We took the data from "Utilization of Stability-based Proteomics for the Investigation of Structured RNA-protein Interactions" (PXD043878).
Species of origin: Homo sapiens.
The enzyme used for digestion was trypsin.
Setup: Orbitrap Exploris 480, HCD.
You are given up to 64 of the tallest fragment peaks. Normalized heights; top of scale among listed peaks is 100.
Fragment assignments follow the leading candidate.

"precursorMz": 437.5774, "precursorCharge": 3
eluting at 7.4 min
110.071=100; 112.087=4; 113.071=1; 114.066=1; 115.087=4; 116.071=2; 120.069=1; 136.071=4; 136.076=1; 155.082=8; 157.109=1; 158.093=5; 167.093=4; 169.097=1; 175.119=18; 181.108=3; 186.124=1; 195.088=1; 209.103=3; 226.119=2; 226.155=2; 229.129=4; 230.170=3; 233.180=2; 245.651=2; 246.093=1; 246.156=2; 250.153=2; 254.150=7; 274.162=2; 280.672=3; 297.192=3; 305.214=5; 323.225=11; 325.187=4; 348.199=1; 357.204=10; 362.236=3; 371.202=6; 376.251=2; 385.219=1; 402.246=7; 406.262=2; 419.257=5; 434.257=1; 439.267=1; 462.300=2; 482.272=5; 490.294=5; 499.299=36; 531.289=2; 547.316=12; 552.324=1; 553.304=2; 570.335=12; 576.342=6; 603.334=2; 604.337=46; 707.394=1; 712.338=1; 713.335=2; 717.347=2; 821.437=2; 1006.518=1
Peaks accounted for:
m/z 175.119: y1 +R
m/z 246.156: y2 +A
m/z 402.246: y4 +GV
m/z 499.299: y5 +P
m/z 250.153: y5++
m/z 570.335: y6 +A
m/z 707.394: y7 +H
m/z 821.437: y9 +GG
m/z 362.236: b1 +(tmtpro)-G
m/z 419.257: b2 +G
m/z 490.294: b3 +A
m/z 547.316: b4 +G
m/z 604.337: b5 +G
m/z 371.202: b6++ +H
m/z 157.109: y1-H2O
m/z 158.093: y1-NH3
m/z 229.129: y2-NH3
m/z 385.219: y4-NH3
m/z 482.272: y5-NH3
m/z 553.304: y6-NH3
m/z 462.300: a3
m/z 576.342: a5
m/z 155.082: internal PG
m/z 167.093: internal GH-CO
m/z 169.097: internal AP
m/z 181.108: internal HA-CO
m/z 195.088: internal GH
m/z 209.103: internal HA
m/z 226.119: internal APG
m/z 254.150: internal PGV
m/z 325.187: internal APGV
m/z 110.071: Imm-H
m/z 112.087: Imm-R-NH3
m/z 305.214: tag ion
First choice: (tmtpro)-GGAGGHAPGVAR
Est. probability: 0.99
PTMs: a TMTpro tag on the N-terminus; Theoretical neutral mass: 1309.7176 Da; Explained intensity: 82%; Backbone bonds with an ion: 10 of 11; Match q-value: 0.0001